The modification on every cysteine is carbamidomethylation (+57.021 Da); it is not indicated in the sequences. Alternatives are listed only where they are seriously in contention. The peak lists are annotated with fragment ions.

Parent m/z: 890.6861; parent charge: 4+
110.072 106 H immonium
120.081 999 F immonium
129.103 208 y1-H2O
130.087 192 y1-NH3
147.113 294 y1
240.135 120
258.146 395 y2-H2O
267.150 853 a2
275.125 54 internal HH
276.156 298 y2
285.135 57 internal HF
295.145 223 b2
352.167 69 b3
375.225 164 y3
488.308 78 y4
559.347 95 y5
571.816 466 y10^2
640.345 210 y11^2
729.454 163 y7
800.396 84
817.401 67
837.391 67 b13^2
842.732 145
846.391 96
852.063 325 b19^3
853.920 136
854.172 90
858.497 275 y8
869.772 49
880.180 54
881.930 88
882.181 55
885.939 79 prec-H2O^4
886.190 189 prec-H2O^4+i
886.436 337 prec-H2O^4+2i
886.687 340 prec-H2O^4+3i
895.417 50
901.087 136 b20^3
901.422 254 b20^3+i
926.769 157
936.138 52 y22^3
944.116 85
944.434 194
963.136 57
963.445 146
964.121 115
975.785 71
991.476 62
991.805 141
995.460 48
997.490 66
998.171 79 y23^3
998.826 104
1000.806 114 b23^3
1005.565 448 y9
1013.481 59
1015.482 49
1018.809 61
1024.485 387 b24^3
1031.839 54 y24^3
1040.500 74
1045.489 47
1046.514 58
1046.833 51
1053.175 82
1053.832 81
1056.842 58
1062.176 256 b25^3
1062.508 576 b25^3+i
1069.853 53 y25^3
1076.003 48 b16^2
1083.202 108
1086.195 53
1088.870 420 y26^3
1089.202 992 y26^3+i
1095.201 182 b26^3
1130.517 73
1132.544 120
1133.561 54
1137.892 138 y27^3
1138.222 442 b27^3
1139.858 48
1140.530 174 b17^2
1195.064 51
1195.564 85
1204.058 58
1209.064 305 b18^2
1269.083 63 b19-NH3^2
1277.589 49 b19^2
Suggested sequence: FFGNTWAEMYRNRYWKEHHFEGIALVEK selected as M+1 [90%]
Chemical formula: C167H232N44O42S; Theoretical neutral mass: 3557.7091 Da; Protein: Aldo-keto reductase family 7 member A3 (AKR7A3, O95154); Location: 223-250; Protein's organism: Homo sapiens; Stretches of unproven order: A7-R13, Y14-K16, G22-I23

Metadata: The sample under study is from Homo sapiens. Cleaved with trypsin. Acquired with HCD fragmentation.